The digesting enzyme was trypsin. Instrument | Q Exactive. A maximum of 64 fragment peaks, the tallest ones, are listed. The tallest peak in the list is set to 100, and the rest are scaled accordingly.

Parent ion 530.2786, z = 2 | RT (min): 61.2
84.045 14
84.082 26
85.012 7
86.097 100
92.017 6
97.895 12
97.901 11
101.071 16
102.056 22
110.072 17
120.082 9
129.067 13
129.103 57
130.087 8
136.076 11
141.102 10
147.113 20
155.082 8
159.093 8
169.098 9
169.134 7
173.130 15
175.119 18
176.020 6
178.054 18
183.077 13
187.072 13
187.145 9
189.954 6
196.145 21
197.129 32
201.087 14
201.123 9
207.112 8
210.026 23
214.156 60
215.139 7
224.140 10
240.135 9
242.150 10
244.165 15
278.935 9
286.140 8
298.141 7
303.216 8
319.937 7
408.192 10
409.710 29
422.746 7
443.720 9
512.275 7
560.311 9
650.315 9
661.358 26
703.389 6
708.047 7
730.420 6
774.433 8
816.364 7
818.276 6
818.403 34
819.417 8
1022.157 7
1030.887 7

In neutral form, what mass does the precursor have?
Using (m/z − 1.00728) × 2, the mass is 1058.543 Da.

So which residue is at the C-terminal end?
The residue is lysine (K).

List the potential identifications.
QIPAELTC(cam)K [very likely]

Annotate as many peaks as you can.
147.113 y1, 408.192 y3, 650.315 y5, 818.403 y7, 409.710 y7(2+), 242.150 b2, 129.103 y1-H2O, 130.087 y1-NH3, 224.140 b2-H2O, 101.071 a1, 214.156 a2, 298.141 int(PAE), 512.275 int(PAELT), 84.045 immonium E-H2O, 84.082 immonium K-NH3, 86.097 immonium L/I, 102.056 immonium E

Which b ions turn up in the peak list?
b2.